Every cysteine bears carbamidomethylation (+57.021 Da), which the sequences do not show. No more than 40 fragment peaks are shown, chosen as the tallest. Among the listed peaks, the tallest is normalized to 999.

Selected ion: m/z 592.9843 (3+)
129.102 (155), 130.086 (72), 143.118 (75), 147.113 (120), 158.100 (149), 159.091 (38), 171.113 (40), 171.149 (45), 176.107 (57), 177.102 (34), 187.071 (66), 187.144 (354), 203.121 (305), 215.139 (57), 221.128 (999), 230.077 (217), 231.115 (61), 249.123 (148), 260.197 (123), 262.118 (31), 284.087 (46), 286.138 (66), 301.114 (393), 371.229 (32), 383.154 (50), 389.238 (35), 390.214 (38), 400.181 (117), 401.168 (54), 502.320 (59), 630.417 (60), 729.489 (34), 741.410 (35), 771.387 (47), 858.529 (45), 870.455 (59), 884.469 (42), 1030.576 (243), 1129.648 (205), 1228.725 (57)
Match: TFNDAVVGDEVKIELK
Probability correct: 50%
Other possibilities: TFNDAVVGDEVKIEIK (50%)
Leucine and isoleucine cannot be told apart here.
Precursor neutral mass: 1775.931 Da
Ions assigned for the first candidate: 129.10 [y(1)-H2O] | 130.09 [y(1)-NH3] | 143.12 [int AV-CO] | 147.11 [y(1)] | 171.11 [int AV] | 187.07 [int DA] | 221.13 [a(2)] | 230.08 [int ND] | 231.12 [b(2)-H2O] | 249.12 [b(2)] | 260.20 [y(2)] | 262.12 [int FN] | 286.14 [int DAV] | 301.11 [int NDA] | 371.23 [y(3)-H2O] | 389.24 [y(3)] | 400.18 [int NDAV] | 401.17 [int VGDE] | 502.32 [y(4)] | 630.42 [y(5)] | 729.49 [y(6)] | 858.53 [y(7)] | 1030.58 [y(9)] | 1129.65 [y(10)] | 1228.73 [y(11)]

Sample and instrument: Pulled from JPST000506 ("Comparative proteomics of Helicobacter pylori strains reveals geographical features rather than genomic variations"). The sample: organism: Helicobacter pylori. For digestion, trypsin was used.